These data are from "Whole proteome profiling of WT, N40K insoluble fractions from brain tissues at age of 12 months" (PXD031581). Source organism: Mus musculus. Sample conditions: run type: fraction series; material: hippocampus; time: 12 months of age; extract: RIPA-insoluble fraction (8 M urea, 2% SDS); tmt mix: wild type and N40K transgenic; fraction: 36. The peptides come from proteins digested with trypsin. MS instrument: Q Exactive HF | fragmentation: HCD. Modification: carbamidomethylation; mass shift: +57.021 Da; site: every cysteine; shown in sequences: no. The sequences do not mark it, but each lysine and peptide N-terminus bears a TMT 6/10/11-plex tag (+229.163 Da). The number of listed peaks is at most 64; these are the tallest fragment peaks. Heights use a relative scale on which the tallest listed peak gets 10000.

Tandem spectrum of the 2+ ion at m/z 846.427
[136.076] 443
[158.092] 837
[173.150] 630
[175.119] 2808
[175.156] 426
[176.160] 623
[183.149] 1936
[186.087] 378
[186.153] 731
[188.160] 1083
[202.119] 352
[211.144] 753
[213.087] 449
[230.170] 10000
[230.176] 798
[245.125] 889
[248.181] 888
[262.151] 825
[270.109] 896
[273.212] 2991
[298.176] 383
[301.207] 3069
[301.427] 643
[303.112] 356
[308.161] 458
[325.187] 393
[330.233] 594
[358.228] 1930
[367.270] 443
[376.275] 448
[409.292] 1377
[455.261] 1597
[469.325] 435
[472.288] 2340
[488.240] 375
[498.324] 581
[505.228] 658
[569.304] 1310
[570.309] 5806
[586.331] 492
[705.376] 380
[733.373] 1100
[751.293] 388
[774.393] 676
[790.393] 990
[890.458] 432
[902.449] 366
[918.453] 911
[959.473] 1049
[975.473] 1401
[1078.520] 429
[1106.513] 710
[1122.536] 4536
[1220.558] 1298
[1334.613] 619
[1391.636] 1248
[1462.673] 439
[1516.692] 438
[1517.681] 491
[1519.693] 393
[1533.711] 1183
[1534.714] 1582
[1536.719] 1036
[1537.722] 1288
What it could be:
1) AGPDYGQGMNPISR (confidence 0.99)
Modifications: only the fixed ones
Chemical formula: C69[13C]4H115N20[15N]O23S
Calculated monoisotopic mass: 1690.8300 Da
Matched intensity: 76%
Backbone bonds with an ion: 11 of 13
Source protein: Double-stranded RNA-binding protein Staufen homolog 2 (Stau2, Q8CJ67)
Taxon: Mus musculus
Measured neutral mass: 1690.839 Da
Residues the ladder does not order: P3-D4, P11-I12
What each peak is:
  175.119 y(1) +R
  262.151 y(2) +S
  472.288 y(4) +PI
  586.331 y(5) +N
  774.393 y(7) +GM
  902.449 y(8) +Q
  959.473 y(9) +G
  1122.536 y(10) +Y
  1334.613 y(12) +PD
  1391.636 y(13) +G
  301.207 b(1) +A
  358.228 b(2) +G
  570.309 b(4) +PD
  733.373 b(5) +Y
  790.393 b(6) +G
  918.453 b(7) +Q
  975.473 b(8) +G
  1106.513 b(9) +M
  1220.558 b(10) +N
  158.092 y(1)-NH3
  245.125 y(2)-NH3
  455.261 y(4)-NH3
  569.304 y(5)-NH3
  273.212 a(1)
  330.233 a(2)
  705.376 a(5)
  890.458 a(7)
  1078.520 a(9)
  183.149 int. PI-CO
  186.087 int. GQ
  211.144 int. PI
  213.087 int. PD
  270.109 int. GPD
  298.176 int. PIS
  303.112 int. GMN
  325.187 int. NPI
  136.076 Imm-Y
  230.170 whole tag